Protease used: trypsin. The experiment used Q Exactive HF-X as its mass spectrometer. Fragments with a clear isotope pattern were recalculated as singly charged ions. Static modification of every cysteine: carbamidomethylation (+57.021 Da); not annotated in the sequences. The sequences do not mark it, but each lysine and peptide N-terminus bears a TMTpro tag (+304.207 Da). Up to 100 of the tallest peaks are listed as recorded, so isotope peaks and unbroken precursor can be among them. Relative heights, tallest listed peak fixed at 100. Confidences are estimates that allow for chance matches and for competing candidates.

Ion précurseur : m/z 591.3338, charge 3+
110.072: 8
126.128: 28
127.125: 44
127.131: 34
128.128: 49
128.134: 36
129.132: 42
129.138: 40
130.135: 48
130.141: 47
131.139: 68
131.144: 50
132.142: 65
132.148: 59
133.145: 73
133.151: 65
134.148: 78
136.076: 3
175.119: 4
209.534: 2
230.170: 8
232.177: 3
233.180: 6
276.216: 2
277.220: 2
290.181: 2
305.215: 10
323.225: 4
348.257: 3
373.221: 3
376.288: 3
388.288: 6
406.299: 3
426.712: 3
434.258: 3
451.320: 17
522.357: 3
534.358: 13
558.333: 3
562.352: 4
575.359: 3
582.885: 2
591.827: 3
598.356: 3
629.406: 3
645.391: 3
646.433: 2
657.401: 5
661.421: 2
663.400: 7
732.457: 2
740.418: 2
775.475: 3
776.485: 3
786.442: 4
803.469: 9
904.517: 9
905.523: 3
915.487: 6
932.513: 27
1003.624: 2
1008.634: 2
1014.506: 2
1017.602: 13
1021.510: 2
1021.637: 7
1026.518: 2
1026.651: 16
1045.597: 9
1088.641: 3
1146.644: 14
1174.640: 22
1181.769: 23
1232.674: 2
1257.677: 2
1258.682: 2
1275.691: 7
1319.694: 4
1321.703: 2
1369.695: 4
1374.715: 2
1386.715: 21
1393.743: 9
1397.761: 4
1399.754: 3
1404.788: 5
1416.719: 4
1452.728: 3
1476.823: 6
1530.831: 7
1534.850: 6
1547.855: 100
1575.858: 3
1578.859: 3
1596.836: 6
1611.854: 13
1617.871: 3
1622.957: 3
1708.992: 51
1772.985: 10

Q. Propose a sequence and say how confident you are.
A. RNVEEIEM(ox)K
Assignment confidence: 99%

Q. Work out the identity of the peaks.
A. 451.320 [y1 +K], 598.356 [y2 +M(ox)], 575.359 [b2 +RN], 803.469 [b4 +VE], 932.513 [b5 +E], 1045.597 [b6 +I], 1174.640 [b7 +E], 534.358 [y2-CH4SO], 663.400 [y3-CH4SO], 776.485 [y4-CH4SO], 905.523 [y5-CH4SO], 558.333 [b2-NH3], 657.401 [b3-NH3], 786.442 [b4-NH3], 915.487 [b5-NH3], 1257.677 [b8-CH4SO], 646.433 [a3], 775.475 [a4], 904.517 [a5], 1017.602 [a6], 1146.644 [a7], 305.215 [whole tag], 126.128 [reporter ion], 127.125 [reporter ion], 127.131 [reporter ion], 128.128 [reporter ion], 128.134 [reporter ion], 129.132 [reporter ion], 129.138 [reporter ion], 130.135 [reporter ion], 130.141 [reporter ion], 131.139 [reporter ion], 131.144 [reporter ion], 132.142 [reporter ion], 132.148 [reporter ion], 133.145 [reporter ion], 133.151 [reporter ion], 134.148 [reporter ion], 1258.682 [b8-CH4SO iso1]

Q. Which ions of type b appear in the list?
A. b2, b4, b5, b6 and b7.

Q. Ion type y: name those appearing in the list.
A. y1 and y2.

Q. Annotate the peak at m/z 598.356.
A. Identity of m/z 598.356: y2 - the last 2 residues (MK), charge 1+.